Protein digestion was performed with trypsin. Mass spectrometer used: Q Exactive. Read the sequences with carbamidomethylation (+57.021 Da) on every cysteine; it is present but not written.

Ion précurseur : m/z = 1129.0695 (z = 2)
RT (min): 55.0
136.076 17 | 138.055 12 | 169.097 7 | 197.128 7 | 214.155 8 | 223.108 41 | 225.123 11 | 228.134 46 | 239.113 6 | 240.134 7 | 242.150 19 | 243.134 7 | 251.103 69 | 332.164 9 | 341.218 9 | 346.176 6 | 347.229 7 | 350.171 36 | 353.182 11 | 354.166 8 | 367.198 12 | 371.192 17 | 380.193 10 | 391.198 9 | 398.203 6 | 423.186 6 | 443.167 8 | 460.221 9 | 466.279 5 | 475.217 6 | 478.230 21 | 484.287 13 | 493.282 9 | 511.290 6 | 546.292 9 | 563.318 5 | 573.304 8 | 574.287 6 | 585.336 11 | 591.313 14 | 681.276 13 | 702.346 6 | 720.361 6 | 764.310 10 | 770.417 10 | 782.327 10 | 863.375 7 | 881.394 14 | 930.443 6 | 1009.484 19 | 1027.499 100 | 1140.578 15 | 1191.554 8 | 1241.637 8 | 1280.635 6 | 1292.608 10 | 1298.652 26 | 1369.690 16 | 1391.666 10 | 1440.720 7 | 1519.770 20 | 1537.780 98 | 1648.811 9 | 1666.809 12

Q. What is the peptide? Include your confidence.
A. SYVQLEPAAGTLPCGQTHTVK
Match confidence: 0.99

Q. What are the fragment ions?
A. y9 (1027.499), y15 (1537.780), b2 (251.103), internal VQ (228.134), a2 (223.108), b3 (350.171), y12 (1298.652), b4 (478.230), y15-H2O (1519.770), y9-H2O (1009.484), internal QL (242.150), internal QLE (371.192), Y immonium (136.076), y13 (1369.690), y10 (1140.578), b5 (591.313), y4 (484.287), internal PCGQTH (681.276), y16 (1666.809), internal QLE-H2O (353.182), y5 (585.336), internal LE-H2O (225.123), y7 (770.417), b4-H2O (460.221), internal VQL (341.218), internal YVQ (391.198), b3-H2O (332.164), y16-H2O (1648.811), internal QL-CO (214.155), y11 (1241.637), internal PCGQ (443.167), b5-H2O (573.304), internal PAA (240.134), y14 (1440.720), internal PA (169.097), y3 (347.229), internal LE (243.134), b6 (720.361), y12-H2O (1280.635), b5-NH3 (574.287), internal PAAGTL (511.290), b6-H2O (702.346), internal PAAGT (398.203), y8 (930.443), internal TH (239.113), y4-H2O (466.279), a5 (563.318)

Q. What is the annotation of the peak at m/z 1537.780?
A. You are looking at y15 at m/z 1537.780, which corresponds to the last 15 residues (PAAGTLPCGQTHTVK), charge 1+.

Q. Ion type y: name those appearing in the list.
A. y3, y4, y5, y7, y8, y9, y10, y11, y12, y13, y14, y15 and y16.